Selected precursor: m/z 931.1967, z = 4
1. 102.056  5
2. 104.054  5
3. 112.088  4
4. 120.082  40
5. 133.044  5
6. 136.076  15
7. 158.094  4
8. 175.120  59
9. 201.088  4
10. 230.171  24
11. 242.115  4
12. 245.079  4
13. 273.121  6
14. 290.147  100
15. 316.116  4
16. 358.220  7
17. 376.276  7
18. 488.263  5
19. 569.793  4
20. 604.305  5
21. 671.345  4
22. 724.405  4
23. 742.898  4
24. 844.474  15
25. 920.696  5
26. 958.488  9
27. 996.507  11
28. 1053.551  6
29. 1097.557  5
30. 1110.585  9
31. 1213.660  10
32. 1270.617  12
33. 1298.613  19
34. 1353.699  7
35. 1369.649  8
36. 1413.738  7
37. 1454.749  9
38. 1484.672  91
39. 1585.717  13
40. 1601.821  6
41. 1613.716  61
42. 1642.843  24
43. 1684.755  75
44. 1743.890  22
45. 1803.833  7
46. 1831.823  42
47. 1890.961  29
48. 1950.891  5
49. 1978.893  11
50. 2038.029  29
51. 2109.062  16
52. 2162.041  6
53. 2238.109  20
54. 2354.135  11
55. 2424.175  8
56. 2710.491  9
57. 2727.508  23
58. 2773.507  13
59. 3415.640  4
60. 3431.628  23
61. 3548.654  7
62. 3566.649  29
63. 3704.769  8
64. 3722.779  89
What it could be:
1. (+229.16)-ITRDEMYC(+57.02)ADEAFFTGTAAEVTPIRELDDR (prob. 99%)
Mods: a TMT 6/10/11-plex tag on the N-terminus and carbamidomethylation on C8 | Monoisotopic mass: 3720.7603 Da | Explained intensity: 75% | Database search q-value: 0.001 | Order taken from the database: I1-D4, G16-A18, A19-E20, V21-D28
Assignments: 175.12 [y1], 290.15 [y2], 1213.66 [y10], 1413.74 [y12], 1642.84 [y15], 1743.89 [y16], 1890.96 [y17], 2038.03 [y18], 2109.06 [y19], 2238.11 [y20], 2424.18 [y22], 358.22 [b4++], 844.47 [b5], 488.26 [b6++], 569.79 [b7++], 1298.61 [b8], 1369.65 [b9], 1484.67 [b10], 1613.72 [b11], 1684.76 [b12], 1831.82 [b13], 1978.89 [b14], 158.09 [y1-NH3], 273.12 [y2-NH3], 996.51 [y8-NH3], 1097.56 [y9-NH3], 958.49 [b6-NH3], 3415.64 [b28-NH3], 1270.62 [a8], 1585.72 [a11], 1803.83 [a13], 1950.89 [a14], 201.09 [int. EA], 245.08 [int. DE], 316.12 [int. ADE], 724.41 [int. PIRELD], 102.06 [imm. E], 104.05 [imm. M], 112.09 [imm. R-NH3], 120.08 [imm. F], 133.04 [imm. C(cam)], 136.08 [imm. Y], 230.17 [intact tag]

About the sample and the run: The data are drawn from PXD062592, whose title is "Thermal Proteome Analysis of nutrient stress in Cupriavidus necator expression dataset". In terms of species, the sample is from Cupriavidus necator H16. Recorded for this sample: strain: H16; material: cells. Cleaved with trypsin. For these measurements the instrument was Q Exactive. Where isotope peaks gave a fragment's charge, it was converted to its singly charged m/z.